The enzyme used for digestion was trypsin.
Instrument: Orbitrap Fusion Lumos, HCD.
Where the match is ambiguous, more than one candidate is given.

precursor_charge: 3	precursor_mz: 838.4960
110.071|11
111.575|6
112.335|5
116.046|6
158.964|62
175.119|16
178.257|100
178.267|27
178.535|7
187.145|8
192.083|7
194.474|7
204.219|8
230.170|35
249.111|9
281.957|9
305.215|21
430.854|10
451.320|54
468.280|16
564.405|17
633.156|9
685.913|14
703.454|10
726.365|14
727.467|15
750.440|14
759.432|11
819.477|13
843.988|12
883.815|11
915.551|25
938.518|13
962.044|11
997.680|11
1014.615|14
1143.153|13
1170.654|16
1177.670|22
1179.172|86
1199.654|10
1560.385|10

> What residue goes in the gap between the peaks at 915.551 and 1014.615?
A residue mass of 99.068, that of valine (V), matches the observed gap of 99.064.

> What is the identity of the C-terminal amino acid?
Lysine, i.e. K.

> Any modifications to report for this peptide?
Yes. To report: a TMTpro tag on the N-terminus, a TMTpro tag on K6 and a TMTpro tag on K13.

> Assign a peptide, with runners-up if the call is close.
{"(tmtpro)-YEEIVK(tmtpro)EVSTYIK(tmtpro)": 0.99}

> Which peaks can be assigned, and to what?
m/z 451.32: y1
m/z 915.55: y5
m/z 305.22: tag ion
m/z 564.41: y2
m/z 468.28: b1
m/z 727.47: y3
m/z 685.91: b6++
m/z 1014.62: y6
m/z 750.44: b7++
m/z 726.37: b3
m/z 938.52: b5

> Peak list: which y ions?
y1, y2, y3, y5 and y6.